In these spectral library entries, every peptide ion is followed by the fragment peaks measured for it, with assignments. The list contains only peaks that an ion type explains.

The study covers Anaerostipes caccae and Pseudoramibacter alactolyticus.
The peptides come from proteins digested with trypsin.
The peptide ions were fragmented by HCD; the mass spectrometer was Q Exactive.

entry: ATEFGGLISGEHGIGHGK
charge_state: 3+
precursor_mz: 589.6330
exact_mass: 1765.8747
peakList:
  129.102: 100  # y1-18
  130.086: 43  # y1-17
  145.097: 29  # a2
  147.113: 55  # y1
  155.081: 42  # b2-18
  173.092: 27  # b2
  204.134: 15  # y2
  228.135: 23  # int GGL
  284.124: 20  # b3-18
  489.745: 21  # y10^2
  546.291: 18  # y11^2
  568.323: 18  # y6
  631.337: 15  # y13^2
  659.854: 46  # y14^2
  733.377: 20  # y15^2
  978.476: 38  # y10
  1091.554: 16  # y11
Confidence in the match: 98%